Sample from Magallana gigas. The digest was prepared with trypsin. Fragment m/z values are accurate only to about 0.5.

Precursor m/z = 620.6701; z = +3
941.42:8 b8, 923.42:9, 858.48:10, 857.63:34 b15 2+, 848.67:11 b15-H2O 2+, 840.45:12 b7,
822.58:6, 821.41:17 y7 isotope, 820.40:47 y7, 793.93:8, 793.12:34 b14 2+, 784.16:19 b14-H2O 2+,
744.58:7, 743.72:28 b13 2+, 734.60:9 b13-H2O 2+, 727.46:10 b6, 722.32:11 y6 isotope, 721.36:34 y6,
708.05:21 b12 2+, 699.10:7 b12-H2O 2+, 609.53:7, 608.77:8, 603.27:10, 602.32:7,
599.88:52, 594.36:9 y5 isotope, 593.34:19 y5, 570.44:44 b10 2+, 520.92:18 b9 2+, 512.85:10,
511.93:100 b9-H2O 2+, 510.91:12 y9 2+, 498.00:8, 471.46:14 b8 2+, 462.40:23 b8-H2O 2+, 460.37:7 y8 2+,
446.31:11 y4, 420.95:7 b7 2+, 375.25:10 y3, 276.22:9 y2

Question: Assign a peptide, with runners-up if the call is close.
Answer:
1. HIFSELLTVVQM[Oxidation]AVEK [99%]

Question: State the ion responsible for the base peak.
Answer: It is b9-H2O 2+ at m/z 511.93: the first 9 residues (HIFSELLTV), charge 2+ after loss of water.

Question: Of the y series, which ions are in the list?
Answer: y2, y3, y4, y5, y6, y7, y8 and y9.

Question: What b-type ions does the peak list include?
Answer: b6, b7, b8, b9, b10, b12, b13, b14 and b15.